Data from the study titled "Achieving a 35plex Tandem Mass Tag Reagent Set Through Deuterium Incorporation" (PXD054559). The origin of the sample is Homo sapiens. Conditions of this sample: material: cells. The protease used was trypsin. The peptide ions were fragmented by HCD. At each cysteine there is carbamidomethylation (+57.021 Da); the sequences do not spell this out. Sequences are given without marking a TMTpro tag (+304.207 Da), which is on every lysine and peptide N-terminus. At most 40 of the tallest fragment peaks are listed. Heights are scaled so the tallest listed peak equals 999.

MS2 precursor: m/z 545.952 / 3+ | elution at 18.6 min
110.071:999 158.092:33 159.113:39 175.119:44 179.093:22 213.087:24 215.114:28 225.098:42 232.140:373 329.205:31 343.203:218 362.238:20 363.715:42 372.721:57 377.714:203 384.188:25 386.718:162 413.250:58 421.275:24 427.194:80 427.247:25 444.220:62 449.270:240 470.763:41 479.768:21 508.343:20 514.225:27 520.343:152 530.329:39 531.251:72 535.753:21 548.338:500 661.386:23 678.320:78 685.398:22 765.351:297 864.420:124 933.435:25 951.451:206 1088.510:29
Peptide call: GSVHSVSFSPDGR (99%)
Modifications: only the fixed ones | Intensity explained: 93% | Bonds covered: 11 of 12 | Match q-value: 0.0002 | From protein: Periodic tryptophan protein 2 homolog (PWP2, Q15269) | Position in protein: 97-109 | Protein's organism: Homo sapiens | Measured neutral mass: 1634.834 Da | Order taken from the database: P10-D11
Interpreted peaks: 175.119 y1 +R | 232.140 y2 +G | 444.220 y4 +PD | 531.251 y5 +S | 678.320 y6 +F | 765.351 y7 +S | 864.420 y8 +V | 951.451 y9 +S | 1088.510 y10 +H | 362.238 b1 +G | 449.270 b2 +S | 548.338 b3 +V | 685.398 b4 +H | 343.203 b4^2 | 386.718 b5^2 +S | 479.768 b7^2 +VS | 158.092 y1-NH3 | 215.114 y2-NH3 | 427.194 y4-NH3 | 514.225 y5-NH3 | 933.435 y9-H2O | 535.753 y10-H2O^2 | 530.329 b3-H2O | 377.714 b5-H2O^2 | 427.247 b6-H2O^2 | 470.763 b7-H2O^2 | 421.275 a2 | 520.343 a3 | 213.087 PD internal | 225.098 HS internal | 110.071 immonium H